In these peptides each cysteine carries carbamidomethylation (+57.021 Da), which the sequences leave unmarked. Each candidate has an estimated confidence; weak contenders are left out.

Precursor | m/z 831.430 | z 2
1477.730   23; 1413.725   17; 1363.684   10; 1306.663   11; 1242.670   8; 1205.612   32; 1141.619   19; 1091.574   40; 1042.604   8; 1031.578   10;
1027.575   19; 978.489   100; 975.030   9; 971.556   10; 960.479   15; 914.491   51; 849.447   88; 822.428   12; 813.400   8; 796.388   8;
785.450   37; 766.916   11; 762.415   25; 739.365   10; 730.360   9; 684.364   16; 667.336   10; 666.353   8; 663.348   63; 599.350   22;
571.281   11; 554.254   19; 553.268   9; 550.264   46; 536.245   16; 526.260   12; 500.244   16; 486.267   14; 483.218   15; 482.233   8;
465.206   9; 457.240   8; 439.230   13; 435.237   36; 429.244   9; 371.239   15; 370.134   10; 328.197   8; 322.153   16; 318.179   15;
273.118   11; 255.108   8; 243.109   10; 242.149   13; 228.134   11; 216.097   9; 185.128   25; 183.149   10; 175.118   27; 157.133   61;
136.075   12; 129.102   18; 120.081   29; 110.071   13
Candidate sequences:
- ALGGGTNLESVLDLM[Oxidation]R [0.99]
Modifications: oxidation on M15 | Elemental formula: C69H120N20O25S | Matched intensity: 80% | Backbone bonds with an ion: 14 of 15 | Order not shown by the fragments: A1-L2
Identified fragments:
157.133 a2+
175.118 y1+
185.128 b2+
216.097 int(TN)
228.134 int(NL)
242.149 b3+
255.108 int(GTN-H2O)
273.118 int(GTN)
322.153 y2+
371.239 y3-CH4SO+
429.244 a6+
435.237 y3+
439.230 b6-H2O+
457.240 b6+
486.267 y4-CH4SO+
550.264 y4+
553.268 b7-H2O+
554.254 b7-NH3+
571.281 b7+
599.350 y5-CH4SO+
663.348 y5+
666.353 b8-H2O+
667.336 b8-NH3+
684.364 b8+
730.360 y14-H2O++
739.365 y14++
762.415 y6+
785.450 y7-CH4SO+
796.388 b9-NH3+
813.400 b9+
822.428 parent-H2O++
849.447 y7+
914.491 y8-CH4SO+
960.479 y8-H2O+
978.489 y8+
1027.575 y9-CH4SO+
1091.574 y9+
1141.619 y10-CH4SO+
1205.612 y10+
1242.670 y11-CH4SO+
1306.663 y11+
1363.684 y12+
1413.725 y14-CH4SO+
1477.730 y14+

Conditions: The sample under study is from Marchantia polymorpha. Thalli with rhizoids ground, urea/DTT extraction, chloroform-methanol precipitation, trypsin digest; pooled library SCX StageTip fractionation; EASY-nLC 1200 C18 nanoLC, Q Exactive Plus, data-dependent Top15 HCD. The protease used was trypsin. The instrument in this experiment was Q Exactive Plus; ions were fragmented by HCD.